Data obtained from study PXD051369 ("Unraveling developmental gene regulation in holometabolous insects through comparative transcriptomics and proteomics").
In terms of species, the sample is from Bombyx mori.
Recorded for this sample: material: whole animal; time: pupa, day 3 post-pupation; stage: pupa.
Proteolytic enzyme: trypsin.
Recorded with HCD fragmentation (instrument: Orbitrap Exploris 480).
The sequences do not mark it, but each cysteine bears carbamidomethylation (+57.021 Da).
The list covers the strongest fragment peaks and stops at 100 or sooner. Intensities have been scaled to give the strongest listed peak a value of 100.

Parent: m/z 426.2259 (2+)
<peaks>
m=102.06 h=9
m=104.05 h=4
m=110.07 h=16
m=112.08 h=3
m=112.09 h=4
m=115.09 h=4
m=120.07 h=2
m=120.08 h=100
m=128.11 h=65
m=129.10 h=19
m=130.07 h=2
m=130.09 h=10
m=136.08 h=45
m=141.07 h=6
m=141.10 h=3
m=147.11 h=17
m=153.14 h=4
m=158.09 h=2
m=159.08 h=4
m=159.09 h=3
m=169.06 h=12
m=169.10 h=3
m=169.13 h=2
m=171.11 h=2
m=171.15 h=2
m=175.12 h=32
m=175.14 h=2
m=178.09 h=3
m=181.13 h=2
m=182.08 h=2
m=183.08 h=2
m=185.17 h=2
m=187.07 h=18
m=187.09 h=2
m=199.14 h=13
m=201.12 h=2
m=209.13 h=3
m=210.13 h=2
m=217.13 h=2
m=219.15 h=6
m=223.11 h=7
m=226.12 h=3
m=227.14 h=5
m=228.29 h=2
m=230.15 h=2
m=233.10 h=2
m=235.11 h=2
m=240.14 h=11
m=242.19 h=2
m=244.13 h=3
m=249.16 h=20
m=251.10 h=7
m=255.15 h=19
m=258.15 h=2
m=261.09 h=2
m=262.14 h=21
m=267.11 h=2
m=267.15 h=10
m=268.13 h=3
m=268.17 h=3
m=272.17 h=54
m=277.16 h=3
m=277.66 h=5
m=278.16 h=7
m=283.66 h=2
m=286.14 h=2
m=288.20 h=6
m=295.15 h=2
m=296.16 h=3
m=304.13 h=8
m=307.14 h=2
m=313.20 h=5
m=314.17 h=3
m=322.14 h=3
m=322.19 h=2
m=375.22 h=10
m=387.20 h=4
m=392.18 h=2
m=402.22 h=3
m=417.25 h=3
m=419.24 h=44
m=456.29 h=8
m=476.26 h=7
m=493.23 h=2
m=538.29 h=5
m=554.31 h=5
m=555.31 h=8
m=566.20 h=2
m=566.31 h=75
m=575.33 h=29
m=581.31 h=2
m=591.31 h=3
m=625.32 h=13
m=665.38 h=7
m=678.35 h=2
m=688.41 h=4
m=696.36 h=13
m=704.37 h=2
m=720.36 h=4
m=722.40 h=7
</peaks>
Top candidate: EGVFFPR
Chance of being right: 99%
Elemental formula: C41H58N10O10
Calculated mass: 850.4337 Da
Explained intensity: 44%
Protein: Motile sperm domain-containing protein 2 (A0A8R2DL51)
Residues: 81-87
Species: Bombyx mori
Precursor neutral mass: 850.437 Da
Residues the ladder does not order: none
Identified fragments: 175.12 y1, 272.17 y2, 419.24 y3, 566.31 y4, 283.66 y4++, 665.38 y5, 722.40 y6, 187.07 b2, 286.14 b3, 158.09 y1-NH3, 255.15 y2-NH3, 402.22 y3-NH3, 169.06 b2-H2O, 268.13 b3-H2O, 102.06 a1, 159.08 a2, 258.15 a3, 267.15 FF-CO internal, 295.15 FF internal, 112.09 immonium R-NH3, 120.08 immonium F